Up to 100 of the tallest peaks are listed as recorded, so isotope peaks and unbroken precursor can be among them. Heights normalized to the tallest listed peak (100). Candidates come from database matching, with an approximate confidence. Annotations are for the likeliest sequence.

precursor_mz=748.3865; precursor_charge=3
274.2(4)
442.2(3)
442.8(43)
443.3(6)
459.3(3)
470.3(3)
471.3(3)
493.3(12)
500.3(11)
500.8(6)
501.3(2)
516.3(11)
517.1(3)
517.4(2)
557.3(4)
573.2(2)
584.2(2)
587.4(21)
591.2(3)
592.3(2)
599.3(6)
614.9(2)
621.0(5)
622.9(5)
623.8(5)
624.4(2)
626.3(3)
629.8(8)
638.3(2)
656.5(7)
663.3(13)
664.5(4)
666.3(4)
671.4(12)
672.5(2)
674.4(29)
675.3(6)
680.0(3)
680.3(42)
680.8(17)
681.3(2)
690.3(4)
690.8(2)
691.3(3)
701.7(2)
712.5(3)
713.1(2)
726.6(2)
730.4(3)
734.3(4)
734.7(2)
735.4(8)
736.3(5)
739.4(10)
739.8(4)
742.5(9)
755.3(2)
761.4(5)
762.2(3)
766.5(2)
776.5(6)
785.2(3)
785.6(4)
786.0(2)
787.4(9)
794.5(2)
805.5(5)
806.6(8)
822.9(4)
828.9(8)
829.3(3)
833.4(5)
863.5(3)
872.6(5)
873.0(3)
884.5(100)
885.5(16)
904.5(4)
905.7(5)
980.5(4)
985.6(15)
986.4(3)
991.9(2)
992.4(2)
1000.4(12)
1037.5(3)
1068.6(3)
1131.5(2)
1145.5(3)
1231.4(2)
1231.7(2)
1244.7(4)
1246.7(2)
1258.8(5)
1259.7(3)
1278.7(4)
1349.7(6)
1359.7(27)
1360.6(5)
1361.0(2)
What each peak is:
- y2, 274.2
- y8 2+, 442.8
- b4, 470.3
- y9 2+, 493.3
- y4, 500.3
- y5, 587.4
- b5, 599.3
- b12-H2O 2+, 671.4
- y6, 674.4
- y6 isotope, 675.3
- b12 2+, 680.3
- b6, 712.5
- precursor-H2O 3+, 742.5
- y14 2+, 766.5
- y7, 787.4
- y8, 884.5
- y8 isotope, 885.5
- y9, 985.6
- y9 isotope, 986.4
- b10, 1145.5
- b12, 1359.7
- b12 isotope, 1360.6
Candidate: KIDLELGC[Carbamidomethyl]ESLTPISSPEVR
P(correct): 99%
Alternatives: none in contention
PTMs: carbamidomethylation on C8
Chemical formula: C96H163N25O34S
Monoisotopic mass: 2242.1515 Da
Mass error: -6.2 ppm
Cleavages seen: 11 of 19
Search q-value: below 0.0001
Species: Prymnesium parvum
Neutral mass: 2242.138 Da

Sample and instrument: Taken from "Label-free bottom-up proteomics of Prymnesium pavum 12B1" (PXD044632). Sampled organism(s): Prymnesium parvum. Experimental condition: strain: 12B1; material: lyophilized cell pellet; extract: tryptic peptides (urea/SDS lysate). Proteins were digested with trypsin. Instrument used: Orbitrap Fusion. Fragmentation used: CID. The fragment scans are low resolution (about ±0.5 m/z).